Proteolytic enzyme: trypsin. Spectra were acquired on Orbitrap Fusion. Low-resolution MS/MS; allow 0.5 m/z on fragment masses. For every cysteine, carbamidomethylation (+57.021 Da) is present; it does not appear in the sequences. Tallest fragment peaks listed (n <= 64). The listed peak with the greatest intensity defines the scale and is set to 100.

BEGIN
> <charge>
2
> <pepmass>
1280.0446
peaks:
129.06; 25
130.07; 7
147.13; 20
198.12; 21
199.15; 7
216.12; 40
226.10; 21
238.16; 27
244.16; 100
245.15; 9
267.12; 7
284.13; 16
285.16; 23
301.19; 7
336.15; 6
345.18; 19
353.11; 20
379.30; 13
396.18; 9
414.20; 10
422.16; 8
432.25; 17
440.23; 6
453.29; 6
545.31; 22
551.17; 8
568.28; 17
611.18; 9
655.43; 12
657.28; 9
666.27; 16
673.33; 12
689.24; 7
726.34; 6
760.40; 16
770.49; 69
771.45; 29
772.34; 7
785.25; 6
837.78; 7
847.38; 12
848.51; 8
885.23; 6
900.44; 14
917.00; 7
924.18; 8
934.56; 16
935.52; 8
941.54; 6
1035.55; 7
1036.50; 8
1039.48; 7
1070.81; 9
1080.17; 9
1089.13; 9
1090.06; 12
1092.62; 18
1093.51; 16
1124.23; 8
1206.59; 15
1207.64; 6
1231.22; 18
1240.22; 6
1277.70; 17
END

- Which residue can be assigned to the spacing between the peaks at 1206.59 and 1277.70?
  It works out to 71.11, which fits alanine (A) (residue mass 71.04).

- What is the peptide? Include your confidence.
  1) SKS[Phospho]PADSGNDQDANGTSSSQLSTPK	95%

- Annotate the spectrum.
  147.13 is y1, 244.16 is y2, 345.18 is y3, 432.25 is y4, 545.31 is y5, 673.33 is y6, 760.40 is y7, 847.38 is y8, 934.56 is y9, 1035.55 is y10, 1092.62 is y11, 1206.59 is y12, 1277.70 is y13, 1089.13 is y22^2, 216.12 is b2, 551.17 is b5, 666.27 is b6, 1039.48 is b10, 900.44 is b18^2, 129.06 is y1-18, 226.10 is y2-18, 414.20 is y4-18, 1080.17 is y22-18^2, 198.12 is b2-18, 285.16 is b3-98, 453.29 is b5-98, 568.28 is b6-98, 941.54 is b10-98, 655.43 is b7-98 or y6-18, 1231.22 is parent-98^2, 848.51 is y8 M+1, 935.52 is y9 M+1, 1207.64 is y12 M+1

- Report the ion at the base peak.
  Peak at m/z 244.16, assigned y2: the last 2 residues (PK), charge 1+.

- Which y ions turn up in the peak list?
  y1, y2, y3, y4, y5, y6, y7, y8, y9, y10, y11, y12, y13 and y22.

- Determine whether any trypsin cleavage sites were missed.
  n = 1; after K2.